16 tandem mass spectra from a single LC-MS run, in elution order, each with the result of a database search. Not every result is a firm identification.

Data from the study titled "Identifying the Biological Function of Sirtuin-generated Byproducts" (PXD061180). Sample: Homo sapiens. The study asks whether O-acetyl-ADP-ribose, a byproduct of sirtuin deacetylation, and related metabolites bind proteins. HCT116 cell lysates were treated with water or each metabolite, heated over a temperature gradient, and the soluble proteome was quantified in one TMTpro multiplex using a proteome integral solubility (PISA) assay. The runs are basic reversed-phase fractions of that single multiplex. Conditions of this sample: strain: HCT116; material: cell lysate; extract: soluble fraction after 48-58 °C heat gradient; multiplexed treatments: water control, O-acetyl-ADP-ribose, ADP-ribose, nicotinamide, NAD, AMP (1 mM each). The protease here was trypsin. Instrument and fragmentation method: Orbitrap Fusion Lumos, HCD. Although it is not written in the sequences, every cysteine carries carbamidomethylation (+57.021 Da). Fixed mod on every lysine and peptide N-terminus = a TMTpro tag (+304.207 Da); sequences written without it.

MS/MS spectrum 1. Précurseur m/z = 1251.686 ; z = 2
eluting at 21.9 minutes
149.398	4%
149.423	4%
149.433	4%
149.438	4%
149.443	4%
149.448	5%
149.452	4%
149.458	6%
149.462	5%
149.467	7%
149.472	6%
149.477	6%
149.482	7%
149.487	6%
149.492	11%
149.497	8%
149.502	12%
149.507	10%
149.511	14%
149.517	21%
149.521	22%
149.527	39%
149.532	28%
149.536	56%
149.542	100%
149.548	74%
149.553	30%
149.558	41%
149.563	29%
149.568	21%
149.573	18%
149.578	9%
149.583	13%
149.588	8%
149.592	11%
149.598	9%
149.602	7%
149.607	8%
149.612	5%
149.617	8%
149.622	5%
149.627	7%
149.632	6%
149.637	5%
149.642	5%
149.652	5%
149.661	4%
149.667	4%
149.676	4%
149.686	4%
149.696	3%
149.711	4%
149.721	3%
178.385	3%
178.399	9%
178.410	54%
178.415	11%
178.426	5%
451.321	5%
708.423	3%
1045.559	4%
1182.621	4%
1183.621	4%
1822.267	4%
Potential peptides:
1. LEQNQQHLQELQQEK as its M+1 isotope (confidence 35%)
2. another sequence or form (confidence 65%)
Neutral mass: 2501.357 Da (M+1 peak)
Assigned peaks: 451.32 [y1+], 1183.62 [b7+ M+1], 1045.56 [b6+], 1182.62 [b7+], 708.42 [y3+]

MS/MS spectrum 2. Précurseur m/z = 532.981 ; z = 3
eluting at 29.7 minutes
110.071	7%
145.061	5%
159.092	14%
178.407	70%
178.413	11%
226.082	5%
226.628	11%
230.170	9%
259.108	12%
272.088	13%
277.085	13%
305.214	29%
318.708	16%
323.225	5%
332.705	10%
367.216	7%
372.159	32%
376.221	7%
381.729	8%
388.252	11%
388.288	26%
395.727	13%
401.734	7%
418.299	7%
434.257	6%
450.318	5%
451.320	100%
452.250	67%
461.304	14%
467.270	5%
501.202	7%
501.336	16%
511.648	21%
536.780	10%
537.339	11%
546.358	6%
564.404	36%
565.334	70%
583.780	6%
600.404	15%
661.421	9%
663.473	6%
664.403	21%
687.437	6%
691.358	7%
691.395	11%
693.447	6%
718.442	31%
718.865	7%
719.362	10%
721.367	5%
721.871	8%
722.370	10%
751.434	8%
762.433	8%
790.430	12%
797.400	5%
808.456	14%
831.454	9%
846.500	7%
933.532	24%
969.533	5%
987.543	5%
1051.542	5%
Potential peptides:
1. M[Oxidation]LVSGAGD[Dehydrated]IK (confidence 90%)
Explained intensity: 51%; Neutral mass: 1595.921 Da; Residues whose order the peaks leave open: none
Assigned peaks: 451.32 [y1+], 565.33 [b2+], 452.25 [b1+], 564.40 [y2+], 718.44 [y4+], 305.21 [whole tag], 933.53 [y7+], 664.40 [b3+], 511.65 [precursor-CH4SO+++], 501.34 [b2-CH4SO+], 600.40 [b3-CH4SO+], 808.46 [b5+], 537.34 [a2+], 661.42 [y3+], 751.43 [b4+], 846.50 [y6+], 687.44 [b4-CH4SO+], 969.53 [b8-CH4SO+], 145.06 [int. SG], 467.27 [y7++], 226.08 [int. AGD[Dehydrated]]

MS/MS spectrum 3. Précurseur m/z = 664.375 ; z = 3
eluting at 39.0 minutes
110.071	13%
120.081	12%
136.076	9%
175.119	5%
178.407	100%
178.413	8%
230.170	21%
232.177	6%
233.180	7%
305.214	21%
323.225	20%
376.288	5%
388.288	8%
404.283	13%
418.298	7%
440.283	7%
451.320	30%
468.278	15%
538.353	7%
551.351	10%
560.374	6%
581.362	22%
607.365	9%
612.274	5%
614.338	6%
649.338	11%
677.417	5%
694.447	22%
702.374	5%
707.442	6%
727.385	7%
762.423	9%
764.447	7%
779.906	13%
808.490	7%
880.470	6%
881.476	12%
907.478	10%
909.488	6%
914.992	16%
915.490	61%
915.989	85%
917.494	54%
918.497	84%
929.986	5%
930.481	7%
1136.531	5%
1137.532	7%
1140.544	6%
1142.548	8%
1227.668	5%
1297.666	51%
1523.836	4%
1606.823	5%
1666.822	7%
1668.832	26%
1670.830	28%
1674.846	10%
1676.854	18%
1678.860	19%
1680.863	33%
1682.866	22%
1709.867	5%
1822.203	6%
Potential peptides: unidentified
Neutral mass: 1990.103 Da

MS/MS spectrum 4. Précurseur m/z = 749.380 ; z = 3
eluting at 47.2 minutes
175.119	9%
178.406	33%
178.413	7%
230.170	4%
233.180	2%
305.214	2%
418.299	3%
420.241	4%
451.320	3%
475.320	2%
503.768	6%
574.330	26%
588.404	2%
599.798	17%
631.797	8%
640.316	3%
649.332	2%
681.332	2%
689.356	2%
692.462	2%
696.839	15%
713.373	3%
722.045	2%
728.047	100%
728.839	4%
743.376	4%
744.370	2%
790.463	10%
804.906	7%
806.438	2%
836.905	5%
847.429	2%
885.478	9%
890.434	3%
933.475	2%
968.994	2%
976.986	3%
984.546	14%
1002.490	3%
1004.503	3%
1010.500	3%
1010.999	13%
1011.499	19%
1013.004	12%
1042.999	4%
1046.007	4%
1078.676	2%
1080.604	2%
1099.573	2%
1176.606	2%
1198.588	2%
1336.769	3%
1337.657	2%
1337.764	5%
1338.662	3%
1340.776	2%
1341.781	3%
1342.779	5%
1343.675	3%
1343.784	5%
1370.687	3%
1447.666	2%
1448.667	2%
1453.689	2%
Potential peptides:
1. GLLSDSM[Oxidation]TDVPVDTGVAAR, carrying a sodium ion in place of a proton (+21.982 Da) at an undetermined site (confidence 40%)
2. another sequence or form (confidence 60%)
Neutral mass: 2245.118 Da
Assigned peaks: 728.05 [precursor-CH4SO+++], 574.33 [y6+], 696.84 [y14-CH4SO++], 984.55 [y10+], 790.46 [b5+], 885.48 [y9+], 175.12 [y1+], 728.84 [y14++], 743.38 [precursor-H2O+++], 689.36 [y7+], 588.40 [b3+], 1198.59 [b9-CH4SO+], 475.32 [b2+], 305.21 [whole tag]

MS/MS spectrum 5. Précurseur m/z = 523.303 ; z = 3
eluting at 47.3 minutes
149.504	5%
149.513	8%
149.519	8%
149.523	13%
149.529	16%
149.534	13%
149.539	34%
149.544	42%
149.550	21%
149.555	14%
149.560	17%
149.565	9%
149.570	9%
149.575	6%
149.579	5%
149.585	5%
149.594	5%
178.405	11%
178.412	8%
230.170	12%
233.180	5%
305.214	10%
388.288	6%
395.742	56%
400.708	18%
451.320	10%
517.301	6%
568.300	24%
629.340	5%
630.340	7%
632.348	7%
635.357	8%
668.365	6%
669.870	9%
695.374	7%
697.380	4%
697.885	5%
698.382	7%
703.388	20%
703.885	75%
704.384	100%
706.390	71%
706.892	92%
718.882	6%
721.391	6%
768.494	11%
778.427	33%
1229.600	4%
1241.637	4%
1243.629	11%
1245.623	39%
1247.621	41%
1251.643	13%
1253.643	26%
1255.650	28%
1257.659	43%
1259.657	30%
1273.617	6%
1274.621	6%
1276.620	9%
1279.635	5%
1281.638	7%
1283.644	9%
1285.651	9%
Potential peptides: unknown
Neutral mass: 1566.887 Da

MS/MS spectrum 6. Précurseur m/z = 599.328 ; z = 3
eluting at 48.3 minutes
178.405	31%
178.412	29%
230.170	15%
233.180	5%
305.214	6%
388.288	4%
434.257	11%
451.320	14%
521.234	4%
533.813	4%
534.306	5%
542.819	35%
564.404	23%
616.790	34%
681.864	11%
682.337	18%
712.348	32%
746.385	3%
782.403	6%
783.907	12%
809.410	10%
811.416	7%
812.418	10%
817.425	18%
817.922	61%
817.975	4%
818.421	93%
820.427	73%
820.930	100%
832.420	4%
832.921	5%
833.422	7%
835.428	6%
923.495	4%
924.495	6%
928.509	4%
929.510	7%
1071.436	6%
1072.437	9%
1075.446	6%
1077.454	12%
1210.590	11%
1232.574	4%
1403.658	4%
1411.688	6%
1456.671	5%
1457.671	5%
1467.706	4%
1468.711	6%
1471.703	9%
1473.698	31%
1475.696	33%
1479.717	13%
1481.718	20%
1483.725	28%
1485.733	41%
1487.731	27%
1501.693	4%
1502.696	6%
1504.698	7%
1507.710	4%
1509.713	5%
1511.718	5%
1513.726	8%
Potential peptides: unknown
Neutral mass: 1794.962 Da

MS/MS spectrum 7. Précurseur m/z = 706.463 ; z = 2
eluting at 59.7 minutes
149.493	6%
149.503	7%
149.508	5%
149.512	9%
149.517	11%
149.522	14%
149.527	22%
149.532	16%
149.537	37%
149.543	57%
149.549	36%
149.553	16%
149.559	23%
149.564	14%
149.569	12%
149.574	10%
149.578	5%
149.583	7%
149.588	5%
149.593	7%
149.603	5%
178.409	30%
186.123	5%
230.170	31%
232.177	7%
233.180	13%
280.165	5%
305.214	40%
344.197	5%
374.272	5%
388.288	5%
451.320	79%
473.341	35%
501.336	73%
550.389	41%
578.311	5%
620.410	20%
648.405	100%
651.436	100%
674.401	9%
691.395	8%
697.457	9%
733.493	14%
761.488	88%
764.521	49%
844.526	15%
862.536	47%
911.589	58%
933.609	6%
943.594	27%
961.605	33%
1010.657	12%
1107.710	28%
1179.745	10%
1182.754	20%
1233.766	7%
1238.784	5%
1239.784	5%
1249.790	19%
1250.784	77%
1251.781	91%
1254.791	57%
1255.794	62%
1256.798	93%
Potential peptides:
1. PVFITVK (confidence 99%)
Explained intensity: 48%; Neutral mass: 1410.911 Da; Residues whose order the peaks leave open: none
Assigned peaks: 648.41 [b3+], 651.44 [y3+], 761.49 [b4+], 451.32 [y1+], 501.34 [b2+], 911.59 [y5+], 764.52 [y4+], 862.54 [b5+], 550.39 [y2+], 305.21 [whole tag], 473.34 [a2+], 961.61 [b6+], 943.59 [b6-H2O+], 620.41 [a3+], 844.53 [b5-H2O+], 733.49 [a4+], 1010.66 [y6+], 697.46 [precursor-H2O++], 933.61 [a6+], 374.27 [a1+]

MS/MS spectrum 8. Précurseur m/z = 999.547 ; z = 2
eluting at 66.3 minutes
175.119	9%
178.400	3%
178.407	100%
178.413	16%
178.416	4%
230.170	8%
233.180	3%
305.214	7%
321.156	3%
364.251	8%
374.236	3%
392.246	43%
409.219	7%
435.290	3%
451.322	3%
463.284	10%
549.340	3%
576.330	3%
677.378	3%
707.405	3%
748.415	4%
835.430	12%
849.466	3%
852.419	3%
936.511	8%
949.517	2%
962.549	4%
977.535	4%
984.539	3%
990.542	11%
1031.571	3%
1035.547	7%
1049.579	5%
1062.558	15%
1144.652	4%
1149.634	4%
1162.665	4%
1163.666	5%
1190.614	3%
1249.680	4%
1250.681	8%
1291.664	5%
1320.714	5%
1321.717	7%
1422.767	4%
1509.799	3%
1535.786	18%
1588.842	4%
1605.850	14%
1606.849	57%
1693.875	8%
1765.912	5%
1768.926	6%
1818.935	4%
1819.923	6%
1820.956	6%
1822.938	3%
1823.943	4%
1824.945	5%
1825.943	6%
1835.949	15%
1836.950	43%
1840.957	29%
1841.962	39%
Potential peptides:
1. SPSTATLSLPSLEAYR as its M+1 isotope (confidence 99%)
Explained intensity: 36%; Neutral mass: 1997.079 Da (M+1 peak); Residues whose order the peaks leave open: P2-S3, P10-E13, A14-Y15
Assigned peaks: 1606.85 [y15+ M+1], 392.25 [b1+], 1605.85 [y15+], 835.43 [y7+], 990.54 [precursor-NH3++], 175.12 [y1+], 1250.68 [y11+ M+1], 364.25 [a1+], 1321.72 [y12+ M+1], 305.21 [whole tag], 1035.55 [y9+], 409.22 [y3+], 1320.71 [y12+], 1163.67 [b9+ M+1], 1049.58 [b8+], 1144.65 [b9-H2O+], 1162.67 [b9+], 962.55 [b7+], 1249.68 [y11+], 748.42 [b5+], 1031.57 [b8-H2O+], 849.47 [b6+], 677.38 [b4+], 321.16 [y2-NH3+], 576.33 [b3+]

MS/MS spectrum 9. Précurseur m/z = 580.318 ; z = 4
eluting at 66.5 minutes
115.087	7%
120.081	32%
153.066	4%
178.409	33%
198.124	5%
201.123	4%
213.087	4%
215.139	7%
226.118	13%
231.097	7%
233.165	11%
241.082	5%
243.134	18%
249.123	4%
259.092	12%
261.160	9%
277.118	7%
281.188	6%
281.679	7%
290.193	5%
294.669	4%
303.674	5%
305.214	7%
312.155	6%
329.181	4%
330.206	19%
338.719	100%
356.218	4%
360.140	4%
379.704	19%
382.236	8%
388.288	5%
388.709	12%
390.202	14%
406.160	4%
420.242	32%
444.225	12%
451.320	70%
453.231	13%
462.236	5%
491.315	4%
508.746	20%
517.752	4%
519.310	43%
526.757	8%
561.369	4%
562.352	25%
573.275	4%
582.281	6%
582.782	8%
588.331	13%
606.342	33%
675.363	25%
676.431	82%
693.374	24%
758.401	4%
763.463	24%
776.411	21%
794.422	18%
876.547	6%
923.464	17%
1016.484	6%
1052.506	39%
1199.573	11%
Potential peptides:
1. DVSSTEEFLELSPQK as its M+1 isotope (confidence 99%)
Explained intensity: 80%; Neutral mass: 2317.243 Da (M+1 peak); Residues whose order the peaks leave open: L9-E10
Assigned peaks: 338.72 [y3++], 676.43 [y3+], 451.32 [y1+], 519.31 [b2+], 1052.51 [b7+], 606.34 [b3+], 120.08 [immonium F], 420.24 [b1+], 675.36 [b4-H2O+], 562.35 [y2-NH3+], 693.37 [b4+], 763.46 [y4+], 776.41 [b5-H2O+], 330.21 [y3-NH3++], 794.42 [b5+], 243.13 [int. LE], 923.46 [b6+], 390.20 [int. EFL], 226.12 [int. PQ], 588.33 [b3-H2O+], 259.09 [int. EE], 1199.57 [b8+], 233.17 [int. FL-CO], 261.16 [int. FL], 382.24 [y4++], 281.68 [y2-NH3++], 231.10 [int. TE], 215.14 [int. LE-CO], 277.12 [int. EF], 305.21 [whole tag], 876.55 [y5+], 198.12 [int. PQ-CO], 241.08 [int. EE-H2O], 290.19 [y2++], 491.32 [a2+], 213.09 [int. TE-H2O], 249.12 [int. EF-CO], 360.14 [int. TEE], 406.16 [int. EEF], 201.12 [int. LS], 356.22 [int. LEL], 561.37 [y2-H2O+]

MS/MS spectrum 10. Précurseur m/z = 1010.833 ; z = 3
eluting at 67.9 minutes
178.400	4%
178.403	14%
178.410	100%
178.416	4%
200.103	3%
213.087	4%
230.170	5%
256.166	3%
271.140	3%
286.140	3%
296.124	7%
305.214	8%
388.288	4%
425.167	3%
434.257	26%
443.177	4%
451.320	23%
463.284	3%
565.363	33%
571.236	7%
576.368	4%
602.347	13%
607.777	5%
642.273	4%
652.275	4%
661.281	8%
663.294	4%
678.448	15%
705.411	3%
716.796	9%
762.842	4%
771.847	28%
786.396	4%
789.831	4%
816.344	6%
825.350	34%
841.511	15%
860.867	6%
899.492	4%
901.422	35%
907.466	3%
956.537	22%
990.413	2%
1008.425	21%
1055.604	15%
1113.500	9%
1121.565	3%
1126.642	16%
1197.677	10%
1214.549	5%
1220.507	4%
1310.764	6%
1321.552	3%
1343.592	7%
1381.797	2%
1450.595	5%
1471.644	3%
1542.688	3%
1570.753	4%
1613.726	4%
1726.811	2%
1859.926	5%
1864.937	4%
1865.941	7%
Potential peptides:
1. EP[Oxidation]ACDDPDTEQAALAAVDYINK (confidence 30%)
2. another sequence or form (confidence 70%)
Neutral mass: 3029.477 Da
Assigned peaks: 565.36 [y2+], 434.26 [b1+], 451.32 [y1+], 956.54 [y5+], 1008.43 [b6+], 1126.64 [y7+], 1055.60 [y6+], 841.51 [y4+], 678.45 [y3+], 1197.68 [y8+], 305.21 [whole tag], 571.24 [int. PDTEQ], 1310.76 [y9+], 1450.60 [b10+], 1220.51 [b8+], 642.27 [int. PDTEQA], 443.18 [int. PDTE], 256.17 [int. AAL], 271.14 [int. QAA], 1321.55 [b9+], 286.14 [int. AVD], 1381.80 [y10+], 990.41 [b6-H2O+]

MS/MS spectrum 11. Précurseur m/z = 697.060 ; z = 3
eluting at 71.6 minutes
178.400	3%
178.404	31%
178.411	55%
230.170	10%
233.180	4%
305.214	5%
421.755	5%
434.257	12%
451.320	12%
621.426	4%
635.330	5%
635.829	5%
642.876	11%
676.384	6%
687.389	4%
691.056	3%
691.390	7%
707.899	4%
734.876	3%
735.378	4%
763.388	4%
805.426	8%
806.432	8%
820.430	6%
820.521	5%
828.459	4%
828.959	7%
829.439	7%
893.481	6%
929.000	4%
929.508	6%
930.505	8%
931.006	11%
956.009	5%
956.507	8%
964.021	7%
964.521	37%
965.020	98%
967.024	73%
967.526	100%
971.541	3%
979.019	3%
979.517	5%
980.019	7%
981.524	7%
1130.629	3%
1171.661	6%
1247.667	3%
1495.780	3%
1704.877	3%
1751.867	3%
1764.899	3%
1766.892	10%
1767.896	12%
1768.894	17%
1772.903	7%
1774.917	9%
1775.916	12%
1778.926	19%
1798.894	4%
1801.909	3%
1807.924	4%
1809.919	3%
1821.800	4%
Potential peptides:
1. ELEELSLEAQGIK with a sodium ion in place of a proton (+21.982 Da); the site is not settled (confidence 40%)
2. another sequence or form (confidence 60%)
Neutral mass: 2088.158 Da
Assigned peaks: 451.32 [y1+], 434.26 [b1+], 642.88 [y9++], 805.43 [b4+], 828.96 [y12++ M+1], 691.39 [precursor-NH3+++], 1171.66 [y8+], 676.38 [b3+], 820.52 [y5+], 305.21 [whole tag], 828.46 [y12++], 621.43 [y3+], 691.06 [precursor-H2O+++], 971.54 [y6+]

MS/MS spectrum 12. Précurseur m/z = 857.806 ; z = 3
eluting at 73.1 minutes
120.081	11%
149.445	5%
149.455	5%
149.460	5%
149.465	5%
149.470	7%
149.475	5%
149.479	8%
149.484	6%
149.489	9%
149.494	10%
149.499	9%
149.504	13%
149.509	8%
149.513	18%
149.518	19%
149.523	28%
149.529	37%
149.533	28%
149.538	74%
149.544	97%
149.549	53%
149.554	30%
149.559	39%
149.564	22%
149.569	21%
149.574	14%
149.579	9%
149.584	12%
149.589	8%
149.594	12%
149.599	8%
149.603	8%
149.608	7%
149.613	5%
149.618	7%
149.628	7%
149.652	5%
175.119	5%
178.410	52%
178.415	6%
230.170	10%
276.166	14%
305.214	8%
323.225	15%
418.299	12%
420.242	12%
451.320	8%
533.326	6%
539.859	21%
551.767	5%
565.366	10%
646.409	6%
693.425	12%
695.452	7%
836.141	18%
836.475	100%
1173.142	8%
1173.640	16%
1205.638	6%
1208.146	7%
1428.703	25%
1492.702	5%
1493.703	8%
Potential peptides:
1. DILKPEIM[Oxidation]EEIVMETR as its M+1 isotope (confidence 30%)
2. DILKPEIMEEIVM[Oxidation]ETR as its M+1 isotope (confidence 15%)
3. another sequence or form (confidence 55%)
Neutral mass: 2570.396 Da (M+1 peak)
Assigned peaks under the best match: 836.48 [precursor-CH4SO+++ M+1], 1428.70 [y12-CH4SO+], 539.86 [b4++], 836.14 [precursor-CH4SO+++], 276.17 [y2+], 420.24 [b1+], 1493.70 [y12+ M+1], 305.21 [whole tag], 646.41 [b3+], 533.33 [b2+], 175.12 [y1+], 1492.70 [y12+]

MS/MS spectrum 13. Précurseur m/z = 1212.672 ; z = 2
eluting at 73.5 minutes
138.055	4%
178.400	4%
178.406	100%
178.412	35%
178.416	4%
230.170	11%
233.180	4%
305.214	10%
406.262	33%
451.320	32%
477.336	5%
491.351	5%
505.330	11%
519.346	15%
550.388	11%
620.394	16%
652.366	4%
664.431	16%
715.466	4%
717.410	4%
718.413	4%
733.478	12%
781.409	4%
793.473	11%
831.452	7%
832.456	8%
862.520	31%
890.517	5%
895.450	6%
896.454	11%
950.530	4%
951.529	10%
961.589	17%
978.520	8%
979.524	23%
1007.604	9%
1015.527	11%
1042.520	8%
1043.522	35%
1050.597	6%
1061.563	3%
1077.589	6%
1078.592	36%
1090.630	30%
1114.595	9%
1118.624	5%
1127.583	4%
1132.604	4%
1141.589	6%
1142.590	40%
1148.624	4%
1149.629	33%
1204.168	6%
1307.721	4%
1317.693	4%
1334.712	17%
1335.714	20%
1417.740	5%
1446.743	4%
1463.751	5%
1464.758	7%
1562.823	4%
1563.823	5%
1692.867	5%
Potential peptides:
1. TITLEVEPS[Formyl]DTIENVK (confidence 85%)
2. another sequence or form (confidence 15%)
Explained intensity: 40%; Neutral mass: 2423.329 Da; Residues whose order the peaks leave open: P8-D10, T11-I12
Assigned peaks: 406.26 [b1+], 451.32 [y1+], 862.52 [b5+], 1090.63 [b7+], 1335.71 [y9+ M+1], 1334.71 [y9+], 961.59 [b6+], 664.43 [y3+], 620.39 [b3+], 519.35 [b2+], 733.48 [b4+], 793.47 [y4+], 550.39 [y2+], 305.21 [whole tag], 1007.60 [y6+], 1464.76 [y10+ M+1], 1204.17 [precursor-NH3++], 1417.74 [b10+], 1463.75 [y10+], 491.35 [a2+], 1563.82 [y11+ M+1], 715.47 [b4-H2O+], 1562.82 [y11+], 1317.69 [y9-NH3+]

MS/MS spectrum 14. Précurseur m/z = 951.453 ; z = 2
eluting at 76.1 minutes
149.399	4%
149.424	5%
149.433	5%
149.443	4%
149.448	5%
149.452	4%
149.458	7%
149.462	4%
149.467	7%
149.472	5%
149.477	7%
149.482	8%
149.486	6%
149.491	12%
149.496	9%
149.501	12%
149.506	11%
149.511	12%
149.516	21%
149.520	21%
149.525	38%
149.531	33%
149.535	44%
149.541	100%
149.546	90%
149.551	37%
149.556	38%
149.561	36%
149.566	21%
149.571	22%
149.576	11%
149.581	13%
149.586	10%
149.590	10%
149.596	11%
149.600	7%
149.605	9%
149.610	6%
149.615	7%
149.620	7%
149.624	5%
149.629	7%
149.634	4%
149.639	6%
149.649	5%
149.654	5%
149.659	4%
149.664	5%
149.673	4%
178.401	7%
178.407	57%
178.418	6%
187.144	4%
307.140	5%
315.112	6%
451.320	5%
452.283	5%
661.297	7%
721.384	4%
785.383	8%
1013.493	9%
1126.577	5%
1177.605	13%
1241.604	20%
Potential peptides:
1. FM[Oxidation]ADIDLDPGCTLN (confidence 50%)
2. another sequence or form (confidence 50%)
Neutral mass: 1900.891 Da
Assigned peaks: 1241.60 [b8+], 1177.61 [b8-CH4SO+], 1013.49 [b6+], 785.38 [b4+], 661.30 [y6+], 1126.58 [b7+], 452.28 [b1+], 721.38 [b4-CH4SO+]

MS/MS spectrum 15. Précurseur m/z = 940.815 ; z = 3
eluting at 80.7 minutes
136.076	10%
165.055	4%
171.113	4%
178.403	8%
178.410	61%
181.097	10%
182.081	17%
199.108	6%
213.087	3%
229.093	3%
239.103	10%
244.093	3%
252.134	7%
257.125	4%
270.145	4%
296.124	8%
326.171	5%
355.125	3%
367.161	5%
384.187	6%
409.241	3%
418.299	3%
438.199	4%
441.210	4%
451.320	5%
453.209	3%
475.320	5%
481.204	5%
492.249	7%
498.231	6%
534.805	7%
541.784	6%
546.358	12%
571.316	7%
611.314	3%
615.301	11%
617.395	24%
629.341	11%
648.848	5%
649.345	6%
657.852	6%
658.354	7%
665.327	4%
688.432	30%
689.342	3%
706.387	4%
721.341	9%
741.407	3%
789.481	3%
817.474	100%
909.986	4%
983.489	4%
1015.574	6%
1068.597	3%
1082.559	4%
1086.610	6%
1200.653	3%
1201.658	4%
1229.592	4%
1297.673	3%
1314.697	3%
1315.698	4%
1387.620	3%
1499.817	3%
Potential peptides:
1. GLAAAEPTANGGLALASIEDQGAAAGGY (confidence 99%)
Explained intensity: 59%; Neutral mass: 2819.423 Da; Residues whose order the peaks leave open: G1-L2, P7-T8, L13-A23
Assigned peaks: 817.47 [b6+], 688.43 [b5+], 617.40 [b4+], 182.08 [y1+], 546.36 [b3+], 181.10 [int. PT-H2O], 239.10 [y2+], 136.08 [immonium Y], 296.12 [y3+], 252.13 [int. PTA-H2O], 498.23 [int. PTANGG], 1086.61 [b9+], 384.19 [int. PTAN], 1015.57 [b8+], 199.11 [int. PT], 367.16 [y4+], 475.32 [b2+], 171.11 [int. GL], 1315.70 [b12+ M+1], 1201.66 [b10+ M+1], 270.15 [int. PTA], 438.20 [y5+], 257.13 [int. QGA], 441.21 [int. PTANG], 229.09 [int. NGG], 1200.65 [b10+], 789.48 [a6+], 1068.60 [b9-H2O+], 244.09 [int. DQ], 1297.67 [b12-NH3+], 1314.70 [b12+]

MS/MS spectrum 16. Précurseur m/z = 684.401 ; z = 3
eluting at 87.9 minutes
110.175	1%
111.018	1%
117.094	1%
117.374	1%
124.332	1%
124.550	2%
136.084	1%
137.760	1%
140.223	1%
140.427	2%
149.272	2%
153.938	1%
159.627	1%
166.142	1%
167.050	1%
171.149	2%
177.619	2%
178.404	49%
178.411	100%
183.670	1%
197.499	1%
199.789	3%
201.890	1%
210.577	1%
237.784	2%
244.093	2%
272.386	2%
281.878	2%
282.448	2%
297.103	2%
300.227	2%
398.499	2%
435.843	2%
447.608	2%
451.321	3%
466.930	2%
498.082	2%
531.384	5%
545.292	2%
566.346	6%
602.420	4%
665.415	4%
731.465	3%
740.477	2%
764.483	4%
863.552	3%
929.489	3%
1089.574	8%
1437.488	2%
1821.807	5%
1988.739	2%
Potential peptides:
1. LLAENEDVVVVDK (confidence 99%)
Explained intensity: 15%; Neutral mass: 2050.181 Da; Residues whose order the peaks leave open: L1-L2, N5-D7
Assigned peaks: 1089.57 [b7+], 566.35 [y2+], 531.38 [b2+], 602.42 [b3+], 665.42 [y3+], 764.48 [y4+], 731.47 [b4+], 451.32 [y1+], 863.55 [y5+]